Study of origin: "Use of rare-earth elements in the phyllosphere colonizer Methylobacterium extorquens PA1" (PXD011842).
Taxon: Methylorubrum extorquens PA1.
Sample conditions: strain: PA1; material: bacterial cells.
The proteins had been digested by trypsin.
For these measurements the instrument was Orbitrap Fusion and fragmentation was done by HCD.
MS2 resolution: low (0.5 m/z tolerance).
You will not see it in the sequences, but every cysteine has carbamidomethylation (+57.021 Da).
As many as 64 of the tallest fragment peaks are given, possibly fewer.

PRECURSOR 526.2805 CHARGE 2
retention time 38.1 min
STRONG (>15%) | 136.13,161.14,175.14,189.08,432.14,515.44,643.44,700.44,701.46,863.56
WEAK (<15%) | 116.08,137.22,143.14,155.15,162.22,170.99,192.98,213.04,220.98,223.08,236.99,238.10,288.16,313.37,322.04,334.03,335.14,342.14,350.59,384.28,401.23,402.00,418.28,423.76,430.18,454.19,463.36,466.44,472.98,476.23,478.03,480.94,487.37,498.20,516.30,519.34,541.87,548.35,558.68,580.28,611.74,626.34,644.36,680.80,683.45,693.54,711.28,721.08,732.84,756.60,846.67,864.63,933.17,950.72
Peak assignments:
* 175.14 = y(1)
* 288.16 = y(2)
* 401.23 = y(3)
* 515.44 = y(4)
* 643.44 = y(5)
* 700.44 = y(6)
* 863.56 = y(7)
* 432.14 = y(7) 2+
* 189.08 = b(2)
* 384.28 = y(3)-NH3
* 626.34 = y(5)-NH3
* 683.45 = y(6)-NH3
* 170.99 = b(2)-H2O
* 334.03 = b(3)-H2O
* 519.34 = b(5)-H2O
* 161.14 = a(2)
* 136.13 = imm(Y)
* 516.30 = y(4) M+1
* 644.36 = y(5) M+1
* 701.46 = y(6) M+1
* 864.63 = y(7) M+1
Candidates, best first:
1. TSYGQNLLR, firm, 99%
Theoretical neutral mass: 1050.5458 Da
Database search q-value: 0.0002
Measured neutral mass: 1050.546 Da
Residues the ladder does not order: T1-S2